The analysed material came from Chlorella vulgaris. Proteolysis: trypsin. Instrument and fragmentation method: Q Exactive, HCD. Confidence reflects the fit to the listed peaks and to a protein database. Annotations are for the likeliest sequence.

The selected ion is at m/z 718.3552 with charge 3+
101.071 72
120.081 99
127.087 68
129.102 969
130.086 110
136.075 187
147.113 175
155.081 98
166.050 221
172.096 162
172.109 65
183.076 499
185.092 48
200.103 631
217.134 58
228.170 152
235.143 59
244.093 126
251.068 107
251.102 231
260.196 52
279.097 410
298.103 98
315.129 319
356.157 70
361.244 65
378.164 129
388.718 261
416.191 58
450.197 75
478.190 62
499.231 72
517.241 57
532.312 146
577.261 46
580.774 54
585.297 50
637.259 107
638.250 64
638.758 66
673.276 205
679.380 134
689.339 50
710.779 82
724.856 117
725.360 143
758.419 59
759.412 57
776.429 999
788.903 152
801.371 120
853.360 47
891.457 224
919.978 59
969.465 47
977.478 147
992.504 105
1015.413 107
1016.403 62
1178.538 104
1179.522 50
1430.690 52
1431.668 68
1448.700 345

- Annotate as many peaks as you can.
  147.113 (y1 +K); 260.196 (y2 +I); 361.244 (y3 +T); 532.312 (y5 +GN); 679.380 (y6 +F); 776.429 (y7 +P); 388.718 (y7++); 891.457 (y8 +D); 992.504 (y9 +T); 1448.700 (y14); 724.856 (y14++); 788.903 (y15++ +K); 977.478 (y18++ +DYV); 200.103 (b2 +AQ); 315.129 (b3 +D); 478.190 (b4 +Y); 577.261 (b5 +V); 129.102 (y1-H2O); 130.086 (y1-NH3); 758.419 (y7-H2O); 1430.690 (y14-H2O); 1431.668 (y14-NH3); 183.076 (b2-NH3); 298.103 (b3-NH3); 172.109 (a2); 450.197 (a4); 127.087 (int(PG-CO)); 155.081 (int(PG)); 228.170 (int(VK)); 244.093 (int(QD)); 251.102 (int(DY-CO)); 279.097 (int(DY)); 356.157 (int(PGSN)); 378.164 (int(DYV)); 416.191 (int(PFGN)); 517.241 (int(PFGNT)); 101.071 (immonium Q); 120.081 (immonium F); 136.075 (immonium Y); 725.360 (y14++ M+1)

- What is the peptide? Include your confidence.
  AQDYVKPGSNTTDPFGNTIK
Confidence: 99%

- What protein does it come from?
  Chlorophyll a-b binding protein, chloroplastic (D9Q98_005970, A0A9D4TWM0), residues 139 to 158.